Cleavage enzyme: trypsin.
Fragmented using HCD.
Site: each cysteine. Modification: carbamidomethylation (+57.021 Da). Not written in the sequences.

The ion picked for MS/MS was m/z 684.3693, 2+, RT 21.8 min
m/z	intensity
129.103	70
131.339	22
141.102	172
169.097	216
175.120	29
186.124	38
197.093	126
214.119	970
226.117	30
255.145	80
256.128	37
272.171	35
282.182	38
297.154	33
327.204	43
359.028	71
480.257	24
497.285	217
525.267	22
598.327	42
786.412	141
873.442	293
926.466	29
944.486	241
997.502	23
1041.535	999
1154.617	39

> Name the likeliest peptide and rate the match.
VNLPASTSTPQPR
Assignment confidence: 99%

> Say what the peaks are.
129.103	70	?
131.339	22	?
141.102	172	internal PA-CO
169.097	216	internal PA
175.120	29	y1
186.124	38	a2
197.093	126	b2-NH3
214.119	970	b2
226.117	30	internal PQ
255.145	80	y2-NH3
256.128	37	internal PAS
272.171	35	y2
282.182	38	internal LPA
297.154	33	?
327.204	43	b3
359.028	71	?
480.257	24	y4-NH3
497.285	217	y4
525.267	22	?
598.327	42	y5
786.412	141	y7
873.442	293	y8
926.466	29	y9-H2O
944.486	241	y9
997.502	23	?
1041.535	999	y10
1154.617	39	y11

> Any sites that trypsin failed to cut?
There are none.

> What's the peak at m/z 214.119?
m/z 214.119 is due to b2, that is, the first 2 residues (VN), charge 1+.

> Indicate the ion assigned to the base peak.
m/z 1041.535 = y10; the last 10 residues (PASTSTPQPR), charge 1+.